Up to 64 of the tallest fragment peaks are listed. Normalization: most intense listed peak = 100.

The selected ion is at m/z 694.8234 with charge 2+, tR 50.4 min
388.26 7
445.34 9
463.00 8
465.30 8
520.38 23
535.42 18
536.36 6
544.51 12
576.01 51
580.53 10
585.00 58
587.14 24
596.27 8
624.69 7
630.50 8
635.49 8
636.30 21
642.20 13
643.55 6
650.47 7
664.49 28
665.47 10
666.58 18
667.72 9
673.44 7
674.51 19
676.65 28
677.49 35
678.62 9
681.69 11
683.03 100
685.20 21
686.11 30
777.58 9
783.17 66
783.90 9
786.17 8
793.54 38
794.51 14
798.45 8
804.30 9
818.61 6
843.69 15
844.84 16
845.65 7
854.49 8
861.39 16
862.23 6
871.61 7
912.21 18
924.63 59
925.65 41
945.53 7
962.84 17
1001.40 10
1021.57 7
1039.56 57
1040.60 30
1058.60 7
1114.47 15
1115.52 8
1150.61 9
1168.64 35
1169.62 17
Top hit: GYEDMEEFLKK
Match probability: 0.99
Mods: none | Theoretical neutral mass: 1387.6330 Da | Precursor error: -0.5 ppm | Observed mass: 1387.632 Da | Order taken from the database: none
Matched peaks: 924.63 [y7]; 585.00 [y9^2+]; 1039.56 [y8]; 576.01 [y9-H2O^2+]; 925.65 [y7 iso1]; 793.54 [y6]; 1168.64 [y9]; 1040.60 [y8 iso1]; 686.11 [parent-H2O^2+]; 664.49 [y5]; 520.38 [y8^2+]; 535.42 [y4]; 666.58 [y10^2+]; 1169.62 [y9 iso1]; 1114.47 [b9]; 794.51 [y6 iso1]; 1001.40 [b8]; 665.47 [y5 iso1]; 1150.61 [y9-H2O]; 465.30 [b4]; 854.49 [b7]; 596.27 [b5]; 1115.52 [b9 iso1]; 463.00 [y7^2+]; 1021.57 [y8-H2O]; 536.36 [y4 iso1]

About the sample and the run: Experimental condition: run type: fraction series; organism: Methanosaeta and Candidatus Velamenicoccus archaeovorus (enrichment culture); material: cells; medium: methanogenic medium with limonene as carbon source; extract: 10 000 S pellet (10kS cells); fraction: gel slice 10. Proteins were proteolysed with trypsin. Setup: LTQ Orbitrap Velos, CID. Fragment m/z values are accurate only to about 0.5.